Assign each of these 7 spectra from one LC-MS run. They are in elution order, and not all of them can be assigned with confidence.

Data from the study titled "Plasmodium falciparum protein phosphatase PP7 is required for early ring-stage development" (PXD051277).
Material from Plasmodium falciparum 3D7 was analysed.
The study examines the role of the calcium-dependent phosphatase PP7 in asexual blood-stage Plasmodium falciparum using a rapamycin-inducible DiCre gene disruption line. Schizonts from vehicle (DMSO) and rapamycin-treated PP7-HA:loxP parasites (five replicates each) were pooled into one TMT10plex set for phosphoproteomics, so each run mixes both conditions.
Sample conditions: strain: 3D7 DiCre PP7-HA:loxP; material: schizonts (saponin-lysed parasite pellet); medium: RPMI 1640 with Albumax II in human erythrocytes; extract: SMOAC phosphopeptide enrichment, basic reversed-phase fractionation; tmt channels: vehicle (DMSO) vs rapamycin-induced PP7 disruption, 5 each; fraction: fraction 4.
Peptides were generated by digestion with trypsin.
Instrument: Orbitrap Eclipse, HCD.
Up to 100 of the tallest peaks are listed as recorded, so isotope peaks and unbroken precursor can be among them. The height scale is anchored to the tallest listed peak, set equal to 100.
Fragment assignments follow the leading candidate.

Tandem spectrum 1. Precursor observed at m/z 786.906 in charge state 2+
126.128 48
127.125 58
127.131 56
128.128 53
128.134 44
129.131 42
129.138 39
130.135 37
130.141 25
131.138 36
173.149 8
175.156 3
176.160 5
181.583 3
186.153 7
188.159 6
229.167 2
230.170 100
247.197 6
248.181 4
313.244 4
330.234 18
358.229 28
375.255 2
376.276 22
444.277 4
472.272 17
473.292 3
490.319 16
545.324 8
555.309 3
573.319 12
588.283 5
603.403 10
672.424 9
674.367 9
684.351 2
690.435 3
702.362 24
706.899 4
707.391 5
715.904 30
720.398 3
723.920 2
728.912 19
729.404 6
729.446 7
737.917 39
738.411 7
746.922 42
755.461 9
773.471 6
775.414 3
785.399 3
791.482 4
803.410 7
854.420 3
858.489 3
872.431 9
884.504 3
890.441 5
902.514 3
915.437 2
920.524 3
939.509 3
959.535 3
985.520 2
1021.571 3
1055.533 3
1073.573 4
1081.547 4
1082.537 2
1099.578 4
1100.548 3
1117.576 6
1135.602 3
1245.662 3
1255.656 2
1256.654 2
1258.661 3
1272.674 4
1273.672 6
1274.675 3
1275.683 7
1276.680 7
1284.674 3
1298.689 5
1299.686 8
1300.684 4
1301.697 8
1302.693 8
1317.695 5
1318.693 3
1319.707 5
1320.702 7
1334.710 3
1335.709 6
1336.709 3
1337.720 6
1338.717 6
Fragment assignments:
376.276  y(1)
490.319  y(2)
603.403  y(3)
358.229  b(1)
472.272  b(2)
573.319  b(3)
702.362  b(4)
803.410  b(5)
473.292  y(2)-NH3
672.424  y(4)-H3PO4
773.471  y(5)-H3PO4
854.420  y(5)-NH3
902.514  y(6)-H3PO4
555.309  b(3)-H2O
684.351  b(4)-H2O
872.431  b(6)-H3PO4
985.520  b(7)-H3PO4
330.234  a(1)
444.277  a(2)
545.324  a(3)
674.367  a(4)
775.414  a(5)
737.917  precursor-H3PO4^2
230.170  whole tag
126.128  reporter
127.125  reporter
127.131  reporter
128.128  reporter
128.134  reporter
129.131  reporter
129.138  reporter
130.135  reporter
130.141  reporter
131.138  reporter
Proposed peptides: {"(+229.16)-QNTETS(+79.97)LNK(+229.16)": "95%"}
Modified residues: a TMT 6/10/11-plex tag on the N-terminus, phosphorylation on S6 and a TMT 6/10/11-plex tag on K9; Monoisotopic mass: 1571.7962 Da

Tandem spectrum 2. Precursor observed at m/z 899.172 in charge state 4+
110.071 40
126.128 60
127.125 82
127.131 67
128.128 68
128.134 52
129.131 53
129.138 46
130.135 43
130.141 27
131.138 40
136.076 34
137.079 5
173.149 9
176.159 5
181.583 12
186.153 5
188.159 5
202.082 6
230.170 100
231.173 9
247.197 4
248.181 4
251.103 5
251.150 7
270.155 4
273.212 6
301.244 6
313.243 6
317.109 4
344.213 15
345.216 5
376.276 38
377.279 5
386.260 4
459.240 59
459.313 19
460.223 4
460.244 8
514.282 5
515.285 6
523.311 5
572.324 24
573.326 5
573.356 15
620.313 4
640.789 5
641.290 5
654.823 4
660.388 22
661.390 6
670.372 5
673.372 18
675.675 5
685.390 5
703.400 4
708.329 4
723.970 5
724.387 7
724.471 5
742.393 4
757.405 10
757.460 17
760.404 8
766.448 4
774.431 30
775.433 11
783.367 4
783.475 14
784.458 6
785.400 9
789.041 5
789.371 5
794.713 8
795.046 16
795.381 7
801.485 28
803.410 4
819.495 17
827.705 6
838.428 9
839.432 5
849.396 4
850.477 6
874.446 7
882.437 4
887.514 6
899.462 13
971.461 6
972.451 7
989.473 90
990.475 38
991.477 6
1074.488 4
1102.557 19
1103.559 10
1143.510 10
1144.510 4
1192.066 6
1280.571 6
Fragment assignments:
376.276  y(1)
523.311  y(2)
724.387  y(4)
838.428  y(5)
344.213  b(1)
459.240  b(2)
572.324  b(3)
673.372  b(4)
760.404  b(5)
874.446  b(6)
989.473  b(7)
1102.557  b(8)
620.313  b(9)^2
459.313  y(2)-CH4SO
573.356  y(3)-CH4SO
660.388  y(4)-CH4SO
774.431  y(5)-CH4SO
887.514  y(6)-CH4SO
742.393  b(5)-H2O
971.461  b(7)-H2O
972.451  b(7)-NH3
654.823  b(10)-H3PO4^2
202.082  int(SN)
251.150  int(IH)
317.109  int(SND)
110.071  H immonium
136.076  Y immonium
230.170  whole tag
126.128  reporter
127.125  reporter
127.131  reporter
128.128  reporter
128.134  reporter
129.131  reporter
129.138  reporter
130.135  reporter
130.141  reporter
131.138  reporter
137.079  Y immonium 13C
231.173  whole tag 13C
345.216  b(1) 13C
377.279  y(1) 13C
460.244  b(2) 13C
573.326  b(3) 13C
661.390  y(4)-CH4SO 13C
775.433  y(5)-CH4SO 13C
839.432  y(5) 13C
990.475  b(7) 13C
991.477  b(7) 13C2
1103.559  b(8) 13C
Proposed peptides: {"(+229.16)-NDITSNDIHS(+79.97)QK(+229.16)DDNEDYINSNM(+15.99)K(+229.16)": "85%", "(+229.16)-NDITSNDIHSQK(+229.16)DDNEDY(+79.97)INSNM(+15.99)K(+229.16)": "10%"}
The fragments leave the site open.
Modified residues: a TMT 6/10/11-plex tag on the N-terminus, phosphorylation on S10, a TMT 6/10/11-plex tag on K12, oxidation on M23 and a TMT 6/10/11-plex tag on K24; Monoisotopic mass: 3592.6597 Da

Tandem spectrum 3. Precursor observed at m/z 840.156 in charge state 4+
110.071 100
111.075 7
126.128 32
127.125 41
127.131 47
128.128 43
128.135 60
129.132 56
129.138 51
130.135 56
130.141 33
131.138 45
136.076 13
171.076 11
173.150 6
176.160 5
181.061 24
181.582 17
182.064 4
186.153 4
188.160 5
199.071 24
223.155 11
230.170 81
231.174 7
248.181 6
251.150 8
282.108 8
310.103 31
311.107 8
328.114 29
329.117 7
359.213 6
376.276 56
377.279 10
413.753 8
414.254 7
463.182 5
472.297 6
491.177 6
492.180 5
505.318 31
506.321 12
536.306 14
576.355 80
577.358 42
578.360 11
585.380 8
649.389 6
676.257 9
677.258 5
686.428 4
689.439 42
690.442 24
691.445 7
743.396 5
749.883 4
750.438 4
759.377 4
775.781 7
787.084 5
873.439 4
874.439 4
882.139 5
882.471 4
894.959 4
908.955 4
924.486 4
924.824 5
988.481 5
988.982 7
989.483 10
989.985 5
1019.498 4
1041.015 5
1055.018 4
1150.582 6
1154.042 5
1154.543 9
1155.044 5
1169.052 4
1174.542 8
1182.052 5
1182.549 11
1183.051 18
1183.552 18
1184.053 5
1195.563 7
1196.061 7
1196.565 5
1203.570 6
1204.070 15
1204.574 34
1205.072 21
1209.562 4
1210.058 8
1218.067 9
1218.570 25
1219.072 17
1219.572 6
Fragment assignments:
376.276  y(1)
505.318  y(2)
576.355  y(3)
689.439  y(4)
413.753  y(5)^2
199.071  b(2)-H3PO4
328.114  b(3)-H3PO4
491.177  b(4)-H3PO4
676.257  b(6)-H3PO4
988.481  b(15)-H3PO4^2
1182.052  b(19)-H3PO4^2
223.155  int(HL-CO)
251.150  int(HL)
110.071  H immonium
136.076  Y immonium
230.170  whole tag
126.128  reporter
127.125  reporter
127.131  reporter
128.128  reporter
128.135  reporter
129.132  reporter
129.138  reporter
130.135  reporter
130.141  reporter
131.138  reporter
111.075  H immonium 13C
231.174  whole tag 13C
329.117  b(3)-H3PO4 13C
377.279  y(1) 13C
414.254  y(5)^2 13C
506.321  y(2) 13C
577.358  y(3) 13C
578.360  y(3) 13C2
677.258  b(6)-H3PO4 13C
690.442  y(4) 13C
691.445  y(4) 13C2
988.982  b(15)-H3PO4^2 13C
989.483  b(15)-H3PO4^2 13C2
989.985  b(15)-H3PO4^2 13C3
1182.549  b(19)-H3PO4^2 13C
1183.051  b(19)-H3PO4^2 13C2
1183.552  b(19)-H3PO4^2 13C3
Proposed peptides: {"(+42.01)-SS(+79.97)EYQGLLNSK(+229.16)DREDESNGAHLAEK(+229.16)": "55%", "(+42.01)-S(+79.97)SEYQGLLNSK(+229.16)DREDESNGAHLAEK(+229.16)": "45%"}
The fragments leave the site open.

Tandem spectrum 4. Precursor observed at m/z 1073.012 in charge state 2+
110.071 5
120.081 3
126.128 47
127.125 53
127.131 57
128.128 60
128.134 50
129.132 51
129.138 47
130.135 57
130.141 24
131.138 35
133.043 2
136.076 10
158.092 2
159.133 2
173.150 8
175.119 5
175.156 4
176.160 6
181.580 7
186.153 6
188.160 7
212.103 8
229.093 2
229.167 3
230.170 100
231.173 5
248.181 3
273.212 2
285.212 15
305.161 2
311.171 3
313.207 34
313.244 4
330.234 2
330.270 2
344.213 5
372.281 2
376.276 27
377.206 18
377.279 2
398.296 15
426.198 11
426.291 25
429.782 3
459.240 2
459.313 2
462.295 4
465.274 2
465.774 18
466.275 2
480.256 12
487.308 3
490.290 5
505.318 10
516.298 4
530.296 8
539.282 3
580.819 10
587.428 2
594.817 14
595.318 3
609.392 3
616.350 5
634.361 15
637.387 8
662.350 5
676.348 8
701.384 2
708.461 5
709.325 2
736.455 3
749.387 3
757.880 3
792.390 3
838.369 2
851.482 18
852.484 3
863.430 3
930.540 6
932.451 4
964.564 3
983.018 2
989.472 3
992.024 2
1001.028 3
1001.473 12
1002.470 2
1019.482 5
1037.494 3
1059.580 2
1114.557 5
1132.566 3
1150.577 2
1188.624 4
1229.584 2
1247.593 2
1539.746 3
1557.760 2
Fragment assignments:
376.276  y(1)
505.318  y(2)
634.361  y(3)
749.387  y(4)
863.430  y(5)
377.206  b(1)
490.290  b(2)
701.384  b(4)
487.308  y(2)-H2O
616.350  y(3)-H2O
932.451  y(6)-H2O
1019.482  y(7)-H3PO4
1132.566  y(8)-H3PO4
1247.593  y(9)-H3PO4
1557.760  y(12)-H3PO4
426.291  b(2)-CH4SO
637.387  b(4)-CH4SO
736.455  b(5)-CH4SO
851.482  b(6)-CH4SO
964.564  b(7)-CH4SO
462.295  a(2)
230.170  whole tag
126.128  reporter
127.125  reporter
127.131  reporter
128.128  reporter
128.134  reporter
129.132  reporter
129.138  reporter
130.135  reporter
130.141  reporter
131.138  reporter
231.173  whole tag 13C
377.279  y(1) 13C
852.484  b(6)-CH4SO 13C
Proposed peptides: {"(+229.16)-M(+15.99)LPNVDIS(+79.97)SNDEEK(+229.16)": "70%", "(+229.16)-M(+15.99)LPNVDISS(+79.97)NDEEK(+229.16)": "30%"}
The fragments leave the site open.

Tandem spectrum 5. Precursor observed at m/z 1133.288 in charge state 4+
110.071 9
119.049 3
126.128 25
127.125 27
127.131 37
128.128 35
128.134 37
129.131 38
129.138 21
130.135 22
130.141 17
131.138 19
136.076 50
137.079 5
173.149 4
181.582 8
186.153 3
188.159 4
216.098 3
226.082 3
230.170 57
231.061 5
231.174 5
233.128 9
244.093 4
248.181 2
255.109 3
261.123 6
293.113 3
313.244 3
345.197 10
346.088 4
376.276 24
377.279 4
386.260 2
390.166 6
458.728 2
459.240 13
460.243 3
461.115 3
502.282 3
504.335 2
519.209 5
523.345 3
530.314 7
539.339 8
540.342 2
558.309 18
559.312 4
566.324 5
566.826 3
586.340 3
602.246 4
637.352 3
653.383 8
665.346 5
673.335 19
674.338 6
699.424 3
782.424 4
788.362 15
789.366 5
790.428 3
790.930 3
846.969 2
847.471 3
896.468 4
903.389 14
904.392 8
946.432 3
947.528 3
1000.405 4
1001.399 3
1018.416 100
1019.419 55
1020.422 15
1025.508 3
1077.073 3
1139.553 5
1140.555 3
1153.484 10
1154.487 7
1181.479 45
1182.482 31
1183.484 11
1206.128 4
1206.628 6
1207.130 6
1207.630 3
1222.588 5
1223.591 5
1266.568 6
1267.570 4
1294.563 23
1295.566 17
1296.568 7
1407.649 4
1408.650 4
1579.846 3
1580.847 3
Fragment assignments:
376.276  y(1)
539.339  y(2)
653.383  y(3)
782.424  y(4)
896.468  y(5)
1025.508  y(6)
1139.553  y(7)
345.197  b(1)
459.240  b(2)
558.309  b(3)
673.335  b(4)
788.362  b(5)
903.389  b(6)
1018.416  b(7)
1181.479  b(8)
1294.563  b(9)
1407.649  b(10)
1222.588  y(8)-H3PO4
1579.846  y(9)-H3PO4
790.428  y(9)-H3PO4^2
846.969  y(10)-H3PO4^2
1206.128  y(16)-H3PO4^2
1000.405  b(7)-H2O
530.314  a(3)
1153.484  a(8)
1266.568  a(9)
216.098  int(TN)
226.082  int(NE-H2O)
231.061  int(DD)
233.128  int(PY-CO)
244.093  int(NE)
261.123  int(PY)
293.113  int(YE)
346.088  int(DDD)
390.166  int(EPY)
461.115  int(DDDD)
519.209  int(EPYE)
136.076  Y immonium
230.170  whole tag
126.128  reporter
127.125  reporter
127.131  reporter
128.128  reporter
128.134  reporter
129.131  reporter
129.138  reporter
130.135  reporter
130.141  reporter
131.138  reporter
137.079  Y immonium 13C
231.174  whole tag 13C
377.279  y(1) 13C
460.243  b(2) 13C
540.342  y(2) 13C
559.312  b(3) 13C
674.338  b(4) 13C
789.366  b(5) 13C
790.930  y(9)-H3PO4^2 13C
847.471  y(10)-H3PO4^2 13C
904.392  b(6) 13C
1019.419  b(7) 13C
1020.422  b(7) 13C2
1140.555  y(7) 13C
1154.487  a(8) 13C
1182.482  b(8) 13C
1183.484  b(8) 13C2
1206.628  y(16)-H3PO4^2 13C
1207.130  y(16)-H3PO4^2 13C2
1207.630  y(16)-H3PO4^2 13C3
1223.591  y(8)-H3PO4 13C
1267.570  a(9) 13C
1295.566  b(9) 13C
1296.568  b(9) 13C2
1408.650  b(10) 13C
1580.847  y(9)-H3PO4 13C
Proposed peptides: {"(+229.16)-DNVDDDDYLIVNGTNEPYEETVIK(+229.16)T(+79.97)NENENYK(+229.16)": "99%"}
Modified residues: a TMT 6/10/11-plex tag on the N-terminus, a TMT 6/10/11-plex tag on K24, phosphorylation on T25 and a TMT 6/10/11-plex tag on K32; Monoisotopic mass: 4529.1255 Da

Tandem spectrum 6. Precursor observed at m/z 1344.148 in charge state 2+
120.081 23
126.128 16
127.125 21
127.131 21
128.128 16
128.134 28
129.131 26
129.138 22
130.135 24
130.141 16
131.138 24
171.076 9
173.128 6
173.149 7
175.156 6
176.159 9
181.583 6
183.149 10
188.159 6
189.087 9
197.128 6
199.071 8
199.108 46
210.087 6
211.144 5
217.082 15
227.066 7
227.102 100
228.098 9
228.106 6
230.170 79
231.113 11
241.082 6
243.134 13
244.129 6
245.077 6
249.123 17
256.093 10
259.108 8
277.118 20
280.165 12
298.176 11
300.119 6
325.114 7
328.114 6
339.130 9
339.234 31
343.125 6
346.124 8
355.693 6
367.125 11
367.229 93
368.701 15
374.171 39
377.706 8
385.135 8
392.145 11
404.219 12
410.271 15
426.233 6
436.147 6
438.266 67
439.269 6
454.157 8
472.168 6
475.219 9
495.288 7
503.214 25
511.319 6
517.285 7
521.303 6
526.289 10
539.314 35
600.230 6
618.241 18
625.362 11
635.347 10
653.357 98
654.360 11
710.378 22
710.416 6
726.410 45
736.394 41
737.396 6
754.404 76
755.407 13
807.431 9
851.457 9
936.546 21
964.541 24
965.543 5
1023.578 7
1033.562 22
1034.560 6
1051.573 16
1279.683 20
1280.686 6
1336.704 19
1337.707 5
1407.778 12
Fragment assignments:
367.229  b(1)
438.266  b(2)
539.314  b(3)
653.357  b(4)
754.404  b(5)
851.457  b(6)
964.541  b(7)
1051.573  b(8)
1279.683  b(10)
1336.704  b(11)
243.134  y(2)-H2O
521.303  b(3)-H2O
635.347  b(4)-H2O
736.394  b(5)-H2O
1033.562  b(8)-H2O
339.234  a(1)
410.271  a(2)
511.319  a(3)
625.362  a(4)
726.410  a(5)
936.546  a(7)
1023.578  a(8)
171.076  int(TS-H2O)
183.149  int(PI-CO)
189.087  int(TS)
197.128  int(VP)
199.071  int(SE-H2O)
199.108  int(TP)
211.144  int(PI)
217.082  int(SE)
227.066  int(ED-H2O)
227.102  int(PE)
245.077  int(ED)
249.123  int(EF-CO)
259.108  int(EF-H2O)
277.118  int(EF)
280.165  int(PIS-H2O)
298.176  int(PIS)
328.114  int(SEE-H2O)
346.124  int(SEE)
374.171  int(PEF)
392.145  int(FED)
426.233  int(NTPI)
503.214  int(PEFE)
526.289  int(PISID)
618.241  int(PEFED)
120.081  F immonium
230.170  whole tag
126.128  reporter
127.125  reporter
127.131  reporter
128.128  reporter
128.134  reporter
129.131  reporter
129.138  reporter
130.135  reporter
130.141  reporter
131.138  reporter
228.106  int(PE) 13C
439.269  b(2) 13C
654.360  b(4) 13C
737.396  b(5)-H2O 13C
755.407  b(5) 13C
965.543  b(7) 13C
1034.560  b(8)-H2O 13C
1280.686  b(10) 13C
1337.707  b(11) 13C
Proposed peptides: {"(+229.16)-HATNTPISIDGVPEFEDGTSEEL": "99%"}
Modified residues: a TMT 6/10/11-plex tag on the N-terminus; Monoisotopic mass: 2686.2813 Da

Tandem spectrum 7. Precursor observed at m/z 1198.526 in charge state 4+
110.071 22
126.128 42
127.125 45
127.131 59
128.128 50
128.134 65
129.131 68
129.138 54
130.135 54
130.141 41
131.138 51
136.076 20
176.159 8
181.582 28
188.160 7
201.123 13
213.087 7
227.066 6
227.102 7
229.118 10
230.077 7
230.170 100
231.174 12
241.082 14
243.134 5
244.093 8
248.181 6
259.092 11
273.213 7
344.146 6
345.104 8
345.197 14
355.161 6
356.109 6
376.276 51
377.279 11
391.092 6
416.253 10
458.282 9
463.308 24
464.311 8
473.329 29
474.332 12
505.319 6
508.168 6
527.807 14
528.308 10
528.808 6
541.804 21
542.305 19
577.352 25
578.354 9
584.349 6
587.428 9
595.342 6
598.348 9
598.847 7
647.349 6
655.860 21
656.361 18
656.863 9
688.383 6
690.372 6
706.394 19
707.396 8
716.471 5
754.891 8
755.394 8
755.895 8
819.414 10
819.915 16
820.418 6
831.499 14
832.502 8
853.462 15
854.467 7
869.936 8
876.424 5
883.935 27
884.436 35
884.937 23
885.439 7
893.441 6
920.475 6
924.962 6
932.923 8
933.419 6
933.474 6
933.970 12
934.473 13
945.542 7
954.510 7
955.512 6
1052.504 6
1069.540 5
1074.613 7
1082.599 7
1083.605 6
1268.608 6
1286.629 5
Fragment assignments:
376.276  y(1)
463.308  y(2)
577.352  y(3)
706.394  y(4)
853.462  y(5)
954.510  y(6)
1069.540  y(7)
587.428  b(1)
716.471  b(2)
831.499  b(3)
416.253  b(3)^2
945.542  b(4)
1082.599  b(5)
541.804  b(5)^2
598.348  b(6)^2
655.860  b(7)^2
932.923  b(11)^2
688.383  y(4)-H2O
1052.504  y(7)-NH3
647.349  b(7)-NH3^2
690.372  b(8)-H3PO4^2
754.891  b(9)-H3PO4^2
819.414  b(10)-H3PO4^2
883.935  b(11)-H3PO4^2
933.474  b(12)-H3PO4^2
344.146  int(DDI)
345.104  int(NDD)
508.168  int(YNDD)
110.071  H immonium
136.076  Y immonium
230.170  whole tag
126.128  reporter
127.125  reporter
127.131  reporter
128.128  reporter
128.134  reporter
129.131  reporter
129.138  reporter
130.135  reporter
130.141  reporter
131.138  reporter
231.174  whole tag 13C
377.279  y(1) 13C
464.311  y(2) 13C
542.305  b(5)^2 13C
578.354  y(3) 13C
598.847  b(6)^2 13C
656.361  b(7)^2 13C
656.863  b(7)^2 13C2
707.396  y(4) 13C
755.394  b(9)-H3PO4^2 13C
755.895  b(9)-H3PO4^2 13C2
819.915  b(10)-H3PO4^2 13C
820.418  b(10)-H3PO4^2 13C2
832.502  b(3) 13C
854.467  y(5) 13C
884.436  b(11)-H3PO4^2 13C
884.937  b(11)-H3PO4^2 13C2
885.439  b(11)-H3PO4^2 13C3
933.419  b(11)^2 13C
933.970  b(12)-H3PO4^2 13C
934.473  b(12)-H3PO4^2 13C2
955.512  y(6) 13C
1083.605  b(5) 13C
Proposed peptides: {"(+229.16)-K(+229.16)EDNHIDS(+79.97)EEEVLYNDDIDLEEDQES(+79.97)DTFENSK(+229.16)": "75%", "(+229.16)-K(+229.16)EDNHIDS(+79.97)EEEVLY(+79.97)NDDIDLEEDQESDTFENSK(+229.16)": "20%"}
The fragments leave the site open.